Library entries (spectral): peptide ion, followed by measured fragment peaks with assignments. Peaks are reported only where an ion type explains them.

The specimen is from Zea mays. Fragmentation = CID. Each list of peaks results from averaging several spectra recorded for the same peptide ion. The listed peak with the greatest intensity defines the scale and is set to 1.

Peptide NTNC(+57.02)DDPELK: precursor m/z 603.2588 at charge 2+
216.093 0.09 (b2) | 227.097 0.04 (int. PE) | 260.191 0.13 (y2) | 313.108 0.04 (b3-NH3) |
330.133 0.05 (b3) | 340.180 0.08 (int. PEL) | 389.233 0.07 (y3) | 391.085 0.06 (int. C(+57.02)DD) |
457.150 0.03 (int. DDPE) | 468.273 0.04 (y4-H2O) | 486.284 1.00 (y4) | 490.163 0.06 (b4) |
495.704 0.10 (y8++) | 505.127 0.11 (int. NC(+57.02)DD) | 537.716 0.08 (y9-NH3++) | 546.229 0.12 (y9++) |
588.162 0.06 (b5-NH3) | 594.244 0.27 (precursor-H2O++) | 594.740 0.39 (precursor-NH3++) | 601.310 0.35 (y5) |
605.188 0.04 (b5) | 698.325 0.04 (y6-H2O) | 702.204 0.12 (b6-H2O) | 703.188 0.14 (b6-NH3) |
716.335 0.52 (y6) | 720.217 0.10 (b6) | 859.339 0.04 (y7-NH3) | 876.364 0.74 (y7) |
928.300 0.04 (b8-H2O) | 929.289 0.06 (b8-NH3) | 946.308 0.06 (b8) | 973.378 0.16 (y8-NH3) |
990.406 0.91 (y8) | 1073.447 0.04 (y9-H2O) | 1074.435 0.05 (y9-NH3) | 1091.456 0.08 (y9)
Estimated confidence: 99%

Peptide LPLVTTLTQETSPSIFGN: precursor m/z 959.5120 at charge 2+
337.146 0.81 (y3) | 338.144 0.15 (y3 isotope) | 423.297 0.12 (b4) | 450.231 0.19 (y4) |
607.374 0.14 (b6-H2O) | 625.393 0.17 (b6) | 634.314 1.00 (y6) | 721.343 0.53 (y7) |
738.478 0.16 (b7) | 967.566 0.41 (b9) | 1096.639 0.18 (b10) | 1197.659 0.26 (b11) |
1266.677 0.24 (b12-H2O) | 1284.697 0.41 (b12)
Estimated confidence: 99%